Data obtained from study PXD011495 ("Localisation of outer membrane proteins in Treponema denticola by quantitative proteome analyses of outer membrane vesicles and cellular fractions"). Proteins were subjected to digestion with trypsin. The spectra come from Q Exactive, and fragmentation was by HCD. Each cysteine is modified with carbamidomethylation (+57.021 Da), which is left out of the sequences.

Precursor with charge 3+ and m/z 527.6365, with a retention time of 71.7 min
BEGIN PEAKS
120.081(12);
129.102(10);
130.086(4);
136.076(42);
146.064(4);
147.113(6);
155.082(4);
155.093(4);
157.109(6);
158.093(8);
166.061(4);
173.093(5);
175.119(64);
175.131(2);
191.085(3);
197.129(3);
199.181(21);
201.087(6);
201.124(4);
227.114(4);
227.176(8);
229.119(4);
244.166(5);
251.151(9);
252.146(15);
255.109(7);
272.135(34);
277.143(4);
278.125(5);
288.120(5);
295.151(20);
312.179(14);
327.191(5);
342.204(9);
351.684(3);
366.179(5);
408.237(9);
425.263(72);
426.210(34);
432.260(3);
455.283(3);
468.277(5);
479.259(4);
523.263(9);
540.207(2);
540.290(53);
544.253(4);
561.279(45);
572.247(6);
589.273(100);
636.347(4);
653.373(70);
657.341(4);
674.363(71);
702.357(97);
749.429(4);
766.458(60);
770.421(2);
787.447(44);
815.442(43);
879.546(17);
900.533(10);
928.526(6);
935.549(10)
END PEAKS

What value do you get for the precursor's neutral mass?
Subtract 1.00728 from the m/z and multiply the result by 3: 1579.888 Da.

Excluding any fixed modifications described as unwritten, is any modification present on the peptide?
The answer is no.

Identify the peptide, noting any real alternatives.
RDPGYLIILDIHR (confidence 0.99)

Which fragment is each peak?
136.076 -> Imm-Y; 155.082 -> int PG; 157.109 -> y1-H2O; 158.093 -> y1-NH3; 175.119 -> y1; 199.181 -> int LI-CO; 201.124 -> int LD-CO; 227.176 -> int LI; 229.119 -> int LD; 251.151 -> int IH; 255.109 -> b2-NH3; 272.135 -> b2; 295.151 -> y2-NH3; 312.179 -> y2; 327.191 -> y5(2+); 342.204 -> int ILD; 351.684 -> b6(2+); 366.179 -> int DIH; 408.237 -> y3-NH3; 425.263 -> y3; 426.210 -> b4; 479.259 -> int LDIH; 523.263 -> y4-NH3; 540.290 -> y4; 561.279 -> a5; 572.247 -> b5-NH3; 589.273 -> b5; 636.347 -> y5-NH3; 653.373 -> y5; 674.363 -> a6; 702.357 -> b6; 749.429 -> y6-NH3; 766.458 -> y6; 787.447 -> a7; 815.442 -> b7; 879.546 -> y7; 900.533 -> a8; 928.526 -> b8